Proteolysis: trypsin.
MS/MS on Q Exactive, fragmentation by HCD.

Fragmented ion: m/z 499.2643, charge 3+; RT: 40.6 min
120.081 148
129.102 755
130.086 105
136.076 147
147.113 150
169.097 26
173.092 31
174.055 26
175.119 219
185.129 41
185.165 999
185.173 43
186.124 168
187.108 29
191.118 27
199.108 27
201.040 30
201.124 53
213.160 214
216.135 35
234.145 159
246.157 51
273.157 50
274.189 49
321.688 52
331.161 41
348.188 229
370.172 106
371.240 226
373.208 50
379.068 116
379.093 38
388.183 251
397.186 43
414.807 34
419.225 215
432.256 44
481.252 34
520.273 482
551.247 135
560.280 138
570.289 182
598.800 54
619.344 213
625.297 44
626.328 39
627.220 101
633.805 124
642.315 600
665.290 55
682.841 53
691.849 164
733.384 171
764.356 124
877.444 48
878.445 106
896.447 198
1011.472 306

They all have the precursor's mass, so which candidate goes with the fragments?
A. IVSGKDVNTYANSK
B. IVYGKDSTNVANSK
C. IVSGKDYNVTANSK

C. b and y ions with a match: 11 for A, 8 for B and 15 for C.

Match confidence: very strong, 99%
Peak assignments: 185.17 a2 | 129.10 y1-H2O | 642.32 y12^2+ | 520.27 y5 | 1011.47 y9 | 388.18 int(SGKD) | 348.19 y3 | 419.23 y4 | 213.16 b2 | 619.34 y6 | 896.45 y8 | 570.29 y10^2+ | 733.38 y7 | 186.12 int(GK) | 691.85 y13^2+ | 234.15 y2 | 147.11 y1 | 136.08 imm(Y) | 633.81 y12-NH3^2+ | 878.45 y8-H2O | 130.09 y1-NH3 | 598.80 y11^2+ | 682.84 y13-H2O^2+ | 201.12 int(VT) | 273.16 int(SGK) | 877.44 b8 | 331.16 y3-NH3 | 216.14 y2-H2O | 173.09 int(TA) | 187.11 int(VS) | 169.10 int(VS-H2O)